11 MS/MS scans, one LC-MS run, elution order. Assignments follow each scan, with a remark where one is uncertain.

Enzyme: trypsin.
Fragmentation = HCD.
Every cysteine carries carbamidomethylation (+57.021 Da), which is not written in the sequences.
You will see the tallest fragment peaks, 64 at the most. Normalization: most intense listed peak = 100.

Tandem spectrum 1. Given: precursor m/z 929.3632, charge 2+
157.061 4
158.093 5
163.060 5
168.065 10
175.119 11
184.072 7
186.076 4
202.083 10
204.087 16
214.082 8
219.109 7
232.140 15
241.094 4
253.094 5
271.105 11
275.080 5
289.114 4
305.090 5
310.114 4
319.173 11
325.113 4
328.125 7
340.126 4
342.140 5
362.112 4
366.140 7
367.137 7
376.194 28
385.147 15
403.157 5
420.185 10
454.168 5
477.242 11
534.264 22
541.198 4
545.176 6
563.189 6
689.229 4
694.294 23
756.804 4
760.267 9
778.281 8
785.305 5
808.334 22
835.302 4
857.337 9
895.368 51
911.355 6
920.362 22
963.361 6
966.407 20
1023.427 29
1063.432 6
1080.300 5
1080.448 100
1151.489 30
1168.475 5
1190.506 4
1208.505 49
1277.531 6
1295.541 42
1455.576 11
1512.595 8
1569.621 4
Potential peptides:
#1 SGGSGGCSGAGGASNCGTGSGR - secure, 99%
Chemical formula: C65H108N28O32S2
Matched intensity: 84%
Backbone bonds with an ion: 20 of 21
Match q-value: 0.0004
Interpreted peaks:
1080.448 y(12)
895.368 y(9)
1208.505 y(14)
1295.541 y(15)
1151.489 y(13)
1023.427 y(11)
376.194 y(4)
694.294 y(7)
534.264 y(6)
808.334 y(8)
920.362 precursor-H2O(2+)
966.407 y(10)
232.140 y(2)
385.147 b(6)-H2O
477.242 y(5)
175.119 y(1)
1455.576 y(16)
319.173 y(3)
271.105 b(4)-H2O
202.083 b(3)
760.267 b(10)-H2O
857.337 y(20)(2+)
1512.595 y(17)
778.281 b(10)
328.125 b(5)-H2O
184.072 b(3)-H2O
963.361 b(13)
1277.531 y(15)-H2O
1063.432 y(12)-NH3
545.176 b(7)-H2O
563.189 b(7)
275.080 internal-NC
403.157 b(6)
305.090 internal-GCS
158.093 y(1)-NH3
785.305 y(18)(2+)
689.229 b(9)-H2O
835.302 b(11)
1569.621 y(18)
289.114 b(4)
1190.506 y(14)-H2O
362.112 internal-SNC
756.804 y(17)(2+)

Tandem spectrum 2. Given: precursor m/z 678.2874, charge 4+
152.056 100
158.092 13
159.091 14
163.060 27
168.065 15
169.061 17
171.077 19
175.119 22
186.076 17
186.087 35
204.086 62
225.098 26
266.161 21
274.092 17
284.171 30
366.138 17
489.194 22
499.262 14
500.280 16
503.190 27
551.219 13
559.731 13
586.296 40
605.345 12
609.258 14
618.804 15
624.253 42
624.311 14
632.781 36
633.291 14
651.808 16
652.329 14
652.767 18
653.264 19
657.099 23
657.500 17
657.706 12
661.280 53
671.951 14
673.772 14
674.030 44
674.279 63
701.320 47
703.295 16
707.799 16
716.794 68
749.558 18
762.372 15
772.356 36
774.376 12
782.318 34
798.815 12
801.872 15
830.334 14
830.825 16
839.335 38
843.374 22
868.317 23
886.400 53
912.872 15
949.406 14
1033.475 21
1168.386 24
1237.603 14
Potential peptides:
#1 HSDDNGQNHLEGQMNFNADSSQHK - secure, 99%
Chemical formula: C108H160N38O43S
Matched intensity: 49%
Backbone bonds with an ion: 15 of 23
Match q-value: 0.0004
Interpreted peaks:
716.794 b(13)(2+)
674.279 precursor-NH3(4+) M+1
886.400 y(8)
701.320 y(6)
674.030 precursor-NH3(4+)
624.253 b(11)(2+)
586.296 y(5)
839.335 b(15)(2+)
772.356 y(7)
186.087 internal-GQ
782.318 b(14)(2+)
284.171 y(2)
503.190 b(9)(2+)
225.098 b(2)
868.317 b(8)
266.161 y(2)-H2O
1033.475 y(9)
653.264 b(12)(2+) M+1
652.767 b(12)(2+)
830.825 b(15)-NH3(2+)
912.872 b(16)(2+)
499.262 y(4)
830.334 b(15)-H2O(2+)
559.731 b(10)(2+)
158.092 internal-GQ-CO
551.219 b(10)-NH3(2+)

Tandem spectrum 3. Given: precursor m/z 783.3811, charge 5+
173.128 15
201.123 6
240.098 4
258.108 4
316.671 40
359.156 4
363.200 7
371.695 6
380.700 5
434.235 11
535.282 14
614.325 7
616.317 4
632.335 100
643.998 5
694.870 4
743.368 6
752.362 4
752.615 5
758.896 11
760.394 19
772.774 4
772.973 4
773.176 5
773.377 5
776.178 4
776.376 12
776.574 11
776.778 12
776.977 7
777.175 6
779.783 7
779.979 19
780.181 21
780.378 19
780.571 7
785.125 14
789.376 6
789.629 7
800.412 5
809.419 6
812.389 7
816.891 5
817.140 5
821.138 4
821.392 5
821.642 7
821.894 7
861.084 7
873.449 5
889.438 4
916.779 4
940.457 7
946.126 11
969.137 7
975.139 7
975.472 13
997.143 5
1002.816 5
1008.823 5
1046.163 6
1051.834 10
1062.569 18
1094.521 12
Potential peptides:
#1 TVATTRPTPHPTGAQTQTTFTTHM[+15.9949]PSASTEQPTATSR - probable, 90%
Chemical formula: C163H262N50O60S
Matched intensity: 71%
Backbone bonds with an ion: 16 of 36
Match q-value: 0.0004
Interpreted peaks:
632.335 y(6)
316.671 y(6)(2+)
780.181 precursor-NH3(5+) M+1
779.979 precursor-NH3(5+)
780.378 precursor-NH3(5+) M+2
760.394 y(7)
1062.569 b(10)
173.128 a(2)
535.282 y(5)
975.472 b(28)(3+) M+1
1094.521 b(31)(3+)
946.126 b(27)(3+)
434.235 y(4)
758.896 b(15)(2+)
1051.834 b(30)(3+)
780.571 precursor-NH3(5+) M+3
779.783 precursor-H2O(5+)
614.325 y(6)-H2O
363.200 y(3)
861.084 b(24)(3+)
975.139 b(28)(3+)
743.368 y(7)-NH3
201.123 b(2)
371.695 y(7)-H2O(2+)
809.419 b(16)(2+)
873.449 b(17)(2+)
800.412 b(16)-H2O(2+)
380.700 y(7)(2+)
1008.823 b(29)(3+)
616.317 b(18)(3+)
889.438 y(8)
240.098 internal-EQ-H2O
694.870 b(14)(2+)
359.156 internal-TEQ
258.108 internal-EQ

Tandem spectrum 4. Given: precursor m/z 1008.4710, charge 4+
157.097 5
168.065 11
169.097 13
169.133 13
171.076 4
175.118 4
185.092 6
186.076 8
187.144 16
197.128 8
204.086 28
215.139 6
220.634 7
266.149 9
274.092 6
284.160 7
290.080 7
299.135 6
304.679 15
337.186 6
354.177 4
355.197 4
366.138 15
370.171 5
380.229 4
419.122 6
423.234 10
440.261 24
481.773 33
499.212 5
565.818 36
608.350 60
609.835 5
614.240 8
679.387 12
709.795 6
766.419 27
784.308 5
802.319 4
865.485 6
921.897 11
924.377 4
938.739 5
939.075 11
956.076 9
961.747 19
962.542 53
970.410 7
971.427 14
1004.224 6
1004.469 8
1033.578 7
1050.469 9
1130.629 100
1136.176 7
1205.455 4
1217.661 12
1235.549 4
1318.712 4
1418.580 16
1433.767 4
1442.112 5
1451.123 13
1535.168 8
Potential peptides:
#1 TLCEEEEEGQGRPQQAVASPSNAEDTSPAPVSAPAPPAR - probable, 90%
Chemical formula: C166H264N50O65S
Matched intensity: 76%
Backbone bonds with an ion: 17 of 38
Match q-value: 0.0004
Interpreted peaks:
1130.629 y(12)
608.350 y(6)
962.542 y(10)
565.818 y(12)(2+)
481.773 y(10)(2+)
766.419 y(8)
440.261 y(4)
187.144 a(2)
1418.580 b(12)
304.679 y(6)(2+)
971.427 b(17)(2+)
169.097 internal-PA
1451.123 b(27)(2+)
1217.661 y(13)
679.387 y(7)
921.897 b(16)(2+)
423.234 y(4)-NH3
1050.469 b(19)(2+)
266.149 internal-PAP
197.128 b(2)-H2O
1535.168 b(29)(2+)
614.240 internal-PSNAED
284.160 internal-PVS
1033.578 y(11)
220.634 y(4)(2+)
290.080 internal-CE
215.139 b(2)
337.186 internal-APAP
419.122 internal-CEE
709.795 b(12)(2+)
299.135 internal-PSN
865.485 y(9)
185.092 internal-SP
370.171 internal-PSNA
499.212 internal-PSNAE
157.097 internal-SP-CO
1442.112 b(27)-H2O(2+)
355.197 internal-VASP
1205.455 b(10)
175.118 y(1)
1318.712 y(14)
354.177 internal-PQQ

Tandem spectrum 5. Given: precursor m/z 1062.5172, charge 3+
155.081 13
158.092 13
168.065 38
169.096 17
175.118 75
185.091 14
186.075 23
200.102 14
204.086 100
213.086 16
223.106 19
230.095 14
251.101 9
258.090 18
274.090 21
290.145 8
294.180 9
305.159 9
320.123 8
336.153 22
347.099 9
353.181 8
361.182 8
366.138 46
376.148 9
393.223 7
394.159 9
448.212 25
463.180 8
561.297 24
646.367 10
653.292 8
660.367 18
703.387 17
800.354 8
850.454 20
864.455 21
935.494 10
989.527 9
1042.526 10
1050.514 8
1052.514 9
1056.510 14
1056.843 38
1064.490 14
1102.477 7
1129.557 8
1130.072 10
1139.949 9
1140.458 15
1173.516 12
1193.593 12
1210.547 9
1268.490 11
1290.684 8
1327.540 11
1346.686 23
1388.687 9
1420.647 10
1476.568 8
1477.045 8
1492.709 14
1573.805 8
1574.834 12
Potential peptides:
#1 [+42.0106]-TSYSYRQSSATSSFGGLGGGSVRFGPGVAFR - probable, 90%
Chemical formula: C140H209N41O45
Matched intensity: 33%
Backbone bonds with an ion: 10 of 30
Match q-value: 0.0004
Interpreted peaks:
175.118 y(1)
1056.843 precursor-NH3(3+)
1346.686 y(14)-NH3
850.454 y(8)
703.387 y(7)
213.086 b(2)-H2O
1056.510 precursor-H2O(3+)
158.092 y(1)-NH3
1173.516 b(10)
1193.593 y(25)(2+)
1042.526 y(22)(2+)
646.367 y(6)
305.159 y(2)-NH3
394.159 b(3)
376.148 b(3)-H2O
989.527 y(9)-NH3
463.180 b(4)-H2O
1573.805 y(17)-NH3
1129.557 y(24)(2+)
800.354 b(6)
393.223 y(3)
1102.477 b(9)

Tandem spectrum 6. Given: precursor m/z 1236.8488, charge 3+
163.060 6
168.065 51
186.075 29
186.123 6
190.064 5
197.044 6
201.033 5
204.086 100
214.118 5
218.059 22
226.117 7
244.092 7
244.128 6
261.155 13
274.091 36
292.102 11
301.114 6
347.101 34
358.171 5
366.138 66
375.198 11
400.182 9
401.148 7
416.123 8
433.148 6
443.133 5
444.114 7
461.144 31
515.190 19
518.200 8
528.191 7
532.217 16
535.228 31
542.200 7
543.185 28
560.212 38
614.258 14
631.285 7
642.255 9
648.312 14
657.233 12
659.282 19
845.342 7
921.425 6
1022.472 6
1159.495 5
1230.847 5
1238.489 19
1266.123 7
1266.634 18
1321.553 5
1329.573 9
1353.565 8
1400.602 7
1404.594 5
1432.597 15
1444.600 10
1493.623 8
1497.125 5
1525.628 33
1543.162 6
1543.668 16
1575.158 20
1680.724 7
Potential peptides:
#1 CGENVVGEGTGCTAM[+15.9949]DQVFHVDCFTCIICNNK - secure, 99%
Chemical formula: C150H234N44O54S6
Matched intensity: 54%
Backbone bonds with an ion: 18 of 31
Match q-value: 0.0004
Interpreted peaks:
560.212 b(5)
347.101 b(3)
1525.628 y(26)(2+)
461.144 b(4)
535.228 y(4)
543.185 b(5)-NH3
218.059 b(2)
1575.158 y(27)(2+)
659.282 b(6)
532.217 a(5)
1543.668 y(12)
1432.597 y(24)(2+)
648.312 y(5)
261.155 y(2)
375.198 y(3)
1444.600 y(11)
642.255 b(6)-NH3
1329.573 y(10)
400.182 internal-GENV
1493.623 y(26)-CH4SO(2+)
1353.565 y(22)(2+)
518.200 y(4)-NH3
444.114 b(4)-NH3
1400.602 y(24)-CH4SO(2+)
244.092 internal-EN
845.342 b(8)
631.285 y(5)-NH3
1680.724 y(13)
542.200 b(5)-H2O
1543.162 y(27)-CH4SO(2+)
186.123 internal-NV-CO
1022.472 y(8)
921.425 y(7)
301.114 internal-GEN
244.128 y(2)-NH3
433.148 a(4)
1497.125 y(25)(2+)
1230.847 precursor-H2O(3+)
443.133 b(4)-H2O
190.064 a(2)
358.171 y(3)-NH3
214.118 internal-NV

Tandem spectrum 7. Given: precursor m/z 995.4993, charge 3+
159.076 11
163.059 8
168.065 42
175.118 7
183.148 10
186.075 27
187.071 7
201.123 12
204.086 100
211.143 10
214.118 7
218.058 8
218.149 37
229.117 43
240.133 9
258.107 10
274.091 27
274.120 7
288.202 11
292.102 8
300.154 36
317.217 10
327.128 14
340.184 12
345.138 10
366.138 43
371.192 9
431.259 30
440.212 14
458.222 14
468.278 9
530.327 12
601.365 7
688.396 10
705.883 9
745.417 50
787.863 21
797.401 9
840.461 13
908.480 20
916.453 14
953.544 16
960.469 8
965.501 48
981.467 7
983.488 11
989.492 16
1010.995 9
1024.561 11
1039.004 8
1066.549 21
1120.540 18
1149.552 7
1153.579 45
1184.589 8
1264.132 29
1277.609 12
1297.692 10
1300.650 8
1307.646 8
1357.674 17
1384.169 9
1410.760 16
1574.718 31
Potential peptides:
#1 IDAASPLEKVCLIGCGFSTGYGSAVNVAK - secure, 99%
Chemical formula: C130H210N34O42S2
Matched intensity: 67%
Backbone bonds with an ion: 21 of 28
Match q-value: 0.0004
Interpreted peaks:
745.417 y(8)
965.501 y(10)
1153.579 y(12)
229.117 b(2)
218.149 y(2)
300.154 b(3)
1574.718 y(16)
431.259 y(4)
1264.132 y(24)(2+)
787.863 y(16)(2+)
1066.549 y(11)
908.480 y(9)
1120.540 b(21)(2+)
1357.674 y(14)
1410.760 b(13)
989.492 precursor-H2O(3+)
916.453 b(17)(2+)
440.212 b(5)-H2O
458.222 b(5)
340.184 internal-PLE
1277.609 b(25)(2+)
201.123 a(2)
530.327 y(5)
1024.561 b(10)
159.076 internal-AS
211.143 internal-PL
688.396 y(7)
258.107 internal-DAA
317.217 y(3)
183.148 internal-PL-CO
345.138 internal-DAAS
371.192 b(4)
705.883 b(13)(2+)
1384.169 b(27)(2+)
468.278 internal-PLEK
797.401 b(8)
1300.650 y(13)
1307.646 y(25)(2+)
218.058 internal-GC
1039.004 b(20)(2+)
1184.589 b(11)
601.365 y(6)
214.118 internal-VN
274.120 internal-CL
187.071 internal-DA

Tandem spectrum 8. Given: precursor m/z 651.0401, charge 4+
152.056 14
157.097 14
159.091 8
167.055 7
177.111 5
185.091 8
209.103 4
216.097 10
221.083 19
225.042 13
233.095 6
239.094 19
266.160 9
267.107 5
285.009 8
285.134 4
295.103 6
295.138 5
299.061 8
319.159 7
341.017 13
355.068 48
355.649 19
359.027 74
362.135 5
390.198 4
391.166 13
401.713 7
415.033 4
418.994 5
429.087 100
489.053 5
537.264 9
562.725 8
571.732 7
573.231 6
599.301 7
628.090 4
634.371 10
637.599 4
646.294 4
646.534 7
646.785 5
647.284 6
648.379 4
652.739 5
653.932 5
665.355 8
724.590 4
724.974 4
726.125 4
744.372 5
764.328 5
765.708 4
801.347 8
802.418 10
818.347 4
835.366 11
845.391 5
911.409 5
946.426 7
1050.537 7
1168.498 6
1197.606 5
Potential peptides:
#1 PSQMEHAMETMMFTFHKFAGDK - secure, 99%
Chemical formula: C114H169N29O33S4
Matched intensity: 28%
Backbone bonds with an ion: 14 of 21
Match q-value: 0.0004
Interpreted peaks:
355.649 b(6)(2+)
157.097 a(2)
391.166 b(7)(2+)
835.366 y(21)(3+)
802.418 y(7)
537.264 y(5)
665.355 y(6)
185.091 b(2)
562.725 b(10)-H2O(2+)
401.713 y(7)(2+)
646.534 precursor-H2O(4+)
571.732 b(10)(2+)
319.159 y(3)
946.426 y(16)(2+)
1050.537 y(9)
599.301 y(10)(2+)
573.231 b(5)
646.785 precursor-NH3(4+)
1197.606 y(10)
362.135 internal-MET
845.391 y(14)(2+)
295.138 b(3)-H2O
390.198 y(4)

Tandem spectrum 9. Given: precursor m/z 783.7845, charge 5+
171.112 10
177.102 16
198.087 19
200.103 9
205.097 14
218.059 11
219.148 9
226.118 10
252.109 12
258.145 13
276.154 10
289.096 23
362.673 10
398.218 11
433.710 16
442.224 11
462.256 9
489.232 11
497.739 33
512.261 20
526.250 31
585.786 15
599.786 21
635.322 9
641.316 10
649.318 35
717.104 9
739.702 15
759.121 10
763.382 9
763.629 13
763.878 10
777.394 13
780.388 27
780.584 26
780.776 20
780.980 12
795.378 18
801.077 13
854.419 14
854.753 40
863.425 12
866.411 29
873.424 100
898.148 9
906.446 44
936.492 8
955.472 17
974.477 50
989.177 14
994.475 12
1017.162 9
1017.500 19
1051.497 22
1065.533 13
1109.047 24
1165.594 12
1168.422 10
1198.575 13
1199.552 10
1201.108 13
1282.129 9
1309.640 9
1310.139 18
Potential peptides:
#1 FLHNPDAAQGFVGCALSSTIQRFYKNEGGTWSVEK - secure, 99%
Chemical formula: C175H260N48O53S
Matched intensity: 73%
Backbone bonds with an ion: 17 of 34
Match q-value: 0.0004
Interpreted peaks:
873.424 y(23)(3+)
974.477 y(26)(3+)
906.446 y(24)(3+)
854.753 y(22)(3+) M+1
649.318 b(12)(2+)
497.739 b(9)(2+)
526.250 b(10)(2+)
866.411 b(8)
1109.047 y(19)(2+)
289.096 internal-GCA
1051.497 b(10)
599.786 b(11)(2+)
512.261 b(4)
1017.500 y(27)(3+) M+1
795.378 b(7)
1310.139 y(23)(2+) M+1
955.472 y(25)(3+)
177.102 internal-GF-CO
433.710 b(8)(2+)
739.702 y(19)(3+)
205.097 internal-GF
854.419 y(22)(3+)
1201.108 y(21)(2+)
258.145 y(2)-H2O
1065.533 y(18)(2+)
801.077 y(21)(3+)
777.394 y(20)(3+)
1165.594 y(20)(2+)
994.475 b(9)
252.109 internal-HN
863.425 y(8)
218.059 internal-GC
489.232 b(9)-NH3(2+)
398.218 b(3)
276.154 y(2)
362.673 b(6)(2+)
1309.640 y(23)(2+)
1017.162 y(27)(3+)
200.103 internal-AQ
462.256 y(4)

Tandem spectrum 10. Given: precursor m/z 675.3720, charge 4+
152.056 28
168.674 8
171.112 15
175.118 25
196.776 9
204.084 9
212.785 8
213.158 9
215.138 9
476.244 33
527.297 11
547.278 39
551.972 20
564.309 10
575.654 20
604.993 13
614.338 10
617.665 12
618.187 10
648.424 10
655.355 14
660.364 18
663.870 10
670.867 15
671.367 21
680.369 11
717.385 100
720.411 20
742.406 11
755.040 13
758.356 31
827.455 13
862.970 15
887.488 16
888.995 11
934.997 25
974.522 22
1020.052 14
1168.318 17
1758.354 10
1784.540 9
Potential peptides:
#1 [+42.0106]-AAACRSVKGLVAVITGGASGLGLATAER - probable, 90%
Chemical formula: C114H200N36O37S
Matched intensity: 62%
Backbone bonds with an ion: 10 of 27
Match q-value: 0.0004
Interpreted peaks:
717.385 y(7)
547.278 y(5)
476.244 y(4)
758.356 b(7)
934.997 b(20)(2+)
175.118 y(1)
974.522 y(10)
551.972 b(17)(3+)
575.654 b(18)(3+)
660.364 y(6)
887.488 y(9)
862.970 b(18)(2+)
670.867 precursor-H2O(4+)
171.112 internal-GL
1020.052 b(22)(2+)
827.455 b(17)(2+)
680.369 b(22)(3+)
213.158 internal-LV
215.138 internal-IT

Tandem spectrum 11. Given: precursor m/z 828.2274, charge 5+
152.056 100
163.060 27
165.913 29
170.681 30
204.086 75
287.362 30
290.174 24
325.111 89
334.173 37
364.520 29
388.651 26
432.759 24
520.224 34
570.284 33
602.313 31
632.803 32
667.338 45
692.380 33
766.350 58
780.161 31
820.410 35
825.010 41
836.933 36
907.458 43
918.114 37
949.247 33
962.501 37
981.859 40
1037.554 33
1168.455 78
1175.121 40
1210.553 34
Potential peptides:
#1 KPCPDPAPVQLIVQFLEQASKPSVNEQNQVQPPPDNK - uncertain, 60%
#2 something unlisted - uncertain, 40%
Interpreted peaks:
766.350 b(7)
667.338 y(6)
334.173 y(6)(2+)
836.933 b(15)-H2O(2+)
570.284 y(5)
602.313 b(11)(2+)